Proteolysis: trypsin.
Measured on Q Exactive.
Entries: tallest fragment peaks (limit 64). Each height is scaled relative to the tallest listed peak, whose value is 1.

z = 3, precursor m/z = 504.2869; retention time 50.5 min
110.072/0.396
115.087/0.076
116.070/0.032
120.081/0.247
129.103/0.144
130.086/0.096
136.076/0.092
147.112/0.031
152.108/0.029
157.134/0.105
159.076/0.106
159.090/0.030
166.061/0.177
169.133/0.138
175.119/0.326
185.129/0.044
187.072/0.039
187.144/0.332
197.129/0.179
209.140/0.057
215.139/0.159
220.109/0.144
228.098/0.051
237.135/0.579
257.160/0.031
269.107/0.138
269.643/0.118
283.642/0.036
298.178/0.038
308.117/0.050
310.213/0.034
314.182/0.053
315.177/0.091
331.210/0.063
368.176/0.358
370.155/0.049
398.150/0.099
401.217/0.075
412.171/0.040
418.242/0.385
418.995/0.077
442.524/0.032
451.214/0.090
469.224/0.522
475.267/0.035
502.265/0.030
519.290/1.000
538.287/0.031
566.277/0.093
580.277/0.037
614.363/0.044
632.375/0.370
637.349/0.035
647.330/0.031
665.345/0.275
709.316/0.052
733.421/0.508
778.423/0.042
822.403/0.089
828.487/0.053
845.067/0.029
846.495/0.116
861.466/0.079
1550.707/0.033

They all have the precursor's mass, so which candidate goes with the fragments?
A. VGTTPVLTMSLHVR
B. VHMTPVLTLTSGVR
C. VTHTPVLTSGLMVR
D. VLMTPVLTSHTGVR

Candidate B. Matched fragment ions of the b and y series: 1 for A, 13 for B, 1 for C and 2 for D.

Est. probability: 99%
Fragment matches:
110.072 immonium H
169.133 internal PV-CO
175.119 y1
187.144 internal LT-CO
197.129 internal PV
209.140 a2
215.139 internal LT
237.135 b2
257.160 y2-NH3
269.107 internal HM
283.642 b5 2+
298.178 internal TPV
310.213 internal PVL
314.182 y3-NH3
331.210 y3
368.176 b3
370.155 internal HMT
401.217 y4-NH3
418.242 y4
451.214 b4-H2O
469.224 b4
502.265 y5-NH3
519.290 y5
566.277 b5
614.363 y6-H2O
632.375 y6
637.349 a6
647.330 b6-H2O
665.345 b6
733.421 y7
778.423 b7
861.466 b8-H2O